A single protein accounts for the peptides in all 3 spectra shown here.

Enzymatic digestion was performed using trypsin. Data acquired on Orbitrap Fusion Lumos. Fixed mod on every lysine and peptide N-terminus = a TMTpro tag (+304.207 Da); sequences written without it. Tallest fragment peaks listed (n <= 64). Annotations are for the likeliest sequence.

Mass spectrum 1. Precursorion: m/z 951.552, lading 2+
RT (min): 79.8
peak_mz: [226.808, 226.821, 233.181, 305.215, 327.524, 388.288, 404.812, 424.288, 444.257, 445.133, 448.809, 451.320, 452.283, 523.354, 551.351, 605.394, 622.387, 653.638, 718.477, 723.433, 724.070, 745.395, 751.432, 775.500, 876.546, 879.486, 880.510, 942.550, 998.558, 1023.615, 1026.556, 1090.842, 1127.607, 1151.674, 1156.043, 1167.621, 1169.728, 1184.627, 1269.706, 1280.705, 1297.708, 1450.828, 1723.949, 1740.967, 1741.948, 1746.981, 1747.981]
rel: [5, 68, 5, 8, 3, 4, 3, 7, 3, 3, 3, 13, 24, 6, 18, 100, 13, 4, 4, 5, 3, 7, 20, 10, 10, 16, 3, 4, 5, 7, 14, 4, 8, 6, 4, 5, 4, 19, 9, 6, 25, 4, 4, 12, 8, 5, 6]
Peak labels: 605.394 y3; 1297.708 b9; 452.283 b1; 751.432 b4; 1184.627 b8; 551.351 b2; 879.486 b5; 1026.556 b6; 622.387 b3; 451.320 y1; 775.500 y5; 876.546 y6; 1127.607 b7; 305.215 whole tag; 1023.615 y7; 424.288 a1; 1280.705 y9; 1151.674 y8; 523.354 a2; 998.558 a6; 723.433 a4; 942.550 p-18^2+; 718.477 y4; 1450.828 y11
Peptide call: FVAEQFTGLPGK (0.99)

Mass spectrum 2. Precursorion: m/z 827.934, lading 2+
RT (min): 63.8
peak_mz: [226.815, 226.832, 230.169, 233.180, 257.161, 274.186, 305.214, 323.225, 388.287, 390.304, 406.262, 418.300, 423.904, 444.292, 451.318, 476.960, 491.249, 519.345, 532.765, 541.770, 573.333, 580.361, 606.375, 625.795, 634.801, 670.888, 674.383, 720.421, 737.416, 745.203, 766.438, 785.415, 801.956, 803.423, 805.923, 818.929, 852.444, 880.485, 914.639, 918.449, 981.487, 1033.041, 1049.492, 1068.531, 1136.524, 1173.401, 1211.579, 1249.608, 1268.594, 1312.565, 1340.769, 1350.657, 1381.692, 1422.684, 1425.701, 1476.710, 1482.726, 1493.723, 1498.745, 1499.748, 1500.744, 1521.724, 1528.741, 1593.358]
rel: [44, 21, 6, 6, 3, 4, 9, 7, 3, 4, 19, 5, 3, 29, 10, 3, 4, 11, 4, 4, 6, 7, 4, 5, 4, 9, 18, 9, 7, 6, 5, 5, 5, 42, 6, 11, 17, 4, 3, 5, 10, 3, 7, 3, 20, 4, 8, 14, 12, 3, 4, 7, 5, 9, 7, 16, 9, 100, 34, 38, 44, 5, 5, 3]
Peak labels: 803.423 y7; 444.292 y4; 1136.524 y10; 406.262 b1; 674.383 y6; 852.444 b5; 1249.608 y11; 1268.594 b9; 818.929 p-18^2+; 519.345 b2; 981.487 b6; 305.214 whole tag; 1211.579 b8; 1049.492 y9; 737.416 b4; 573.333 y5; 1381.692 b10; 785.415 y7-18; 918.449 y8; 606.375 b3; 274.186 y2; 257.161 y2-17
Peptide call: TISMDQ[Deamidated]TEGLVR (0.99)

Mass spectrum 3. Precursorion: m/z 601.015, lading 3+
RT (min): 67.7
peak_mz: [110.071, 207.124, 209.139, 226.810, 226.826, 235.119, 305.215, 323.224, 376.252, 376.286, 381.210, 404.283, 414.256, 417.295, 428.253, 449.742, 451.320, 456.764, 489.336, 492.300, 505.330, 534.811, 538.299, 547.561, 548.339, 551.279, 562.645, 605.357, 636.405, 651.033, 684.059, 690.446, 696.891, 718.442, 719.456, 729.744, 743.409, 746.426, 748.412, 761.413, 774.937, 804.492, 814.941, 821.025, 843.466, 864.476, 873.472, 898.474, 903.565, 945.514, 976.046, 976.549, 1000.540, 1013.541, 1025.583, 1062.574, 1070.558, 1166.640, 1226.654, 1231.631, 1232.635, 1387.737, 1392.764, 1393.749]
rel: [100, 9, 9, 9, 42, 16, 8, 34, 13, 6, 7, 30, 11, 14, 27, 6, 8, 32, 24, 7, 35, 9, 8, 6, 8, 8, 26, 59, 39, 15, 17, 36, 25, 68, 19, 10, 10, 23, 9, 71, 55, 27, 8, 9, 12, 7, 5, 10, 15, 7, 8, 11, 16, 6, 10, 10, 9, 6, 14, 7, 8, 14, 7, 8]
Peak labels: 110.071 immonium H; 761.413 y7; 636.405 b3; 804.492 b5; 489.336 b2; 903.565 b6; 376.252 b1; 898.474 y8; 743.409 y7-18; 305.215 whole tag; 551.279 y5; 381.210 y7^2+; 449.742 y8^2+
Peptide call: AIFPAVHPLTSTSR (0.99)

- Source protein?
  ATP synthase subunit beta (atpD, Q6MGM7).

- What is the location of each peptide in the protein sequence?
  TISMDQTEGLVR (59-70), AIFPAVHPLTSTSR (336-349), FVAEQFTGLPGK (412-423).

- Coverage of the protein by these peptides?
  That is 38 of 468 residues, so 8%.